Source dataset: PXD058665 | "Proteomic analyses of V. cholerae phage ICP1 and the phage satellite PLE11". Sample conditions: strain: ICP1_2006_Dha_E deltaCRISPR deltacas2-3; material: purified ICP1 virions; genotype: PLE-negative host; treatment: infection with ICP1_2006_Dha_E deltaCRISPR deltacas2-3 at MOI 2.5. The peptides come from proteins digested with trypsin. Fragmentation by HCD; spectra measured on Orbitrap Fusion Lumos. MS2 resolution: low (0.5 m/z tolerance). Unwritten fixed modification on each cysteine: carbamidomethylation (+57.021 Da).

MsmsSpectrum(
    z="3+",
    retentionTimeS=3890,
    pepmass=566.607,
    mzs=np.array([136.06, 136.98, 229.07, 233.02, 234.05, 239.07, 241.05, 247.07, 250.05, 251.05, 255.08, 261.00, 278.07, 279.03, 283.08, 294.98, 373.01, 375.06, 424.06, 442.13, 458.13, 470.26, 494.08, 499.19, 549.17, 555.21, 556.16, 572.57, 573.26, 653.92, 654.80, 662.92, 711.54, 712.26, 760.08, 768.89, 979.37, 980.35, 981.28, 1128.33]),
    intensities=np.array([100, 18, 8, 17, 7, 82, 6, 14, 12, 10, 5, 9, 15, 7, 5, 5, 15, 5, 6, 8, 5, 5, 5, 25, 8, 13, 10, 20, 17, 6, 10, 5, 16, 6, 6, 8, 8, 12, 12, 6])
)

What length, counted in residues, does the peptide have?
Peptide length = 14 residues.

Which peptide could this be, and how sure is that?
#1 YNNYFGGGNRPWRP	0.99

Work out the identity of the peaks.
| m/z | ion |
|---|---|
| 458.13 | y3 |
| 442.13 | y7++ |
| 294.98 | y7+++ |
| 470.26 | y8++ |
| 499.19 | y9++ |
| 653.92 | y11++ |
| 278.07 | b2 |
| 494.08 | b9++ |
| 255.08 | y2-NH3 |
| 979.37 | y9-NH3 |
| 261.00 | b2-NH3 |
| 375.06 | b3-NH3 |
| 250.05 | a2 |
| 555.21 | y4 or b4 |
| 572.57 | y10++ or b10++ |
| 136.06 | immonium Y |

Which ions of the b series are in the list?
b2 and b9.

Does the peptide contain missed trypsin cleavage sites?
No missed cleavages.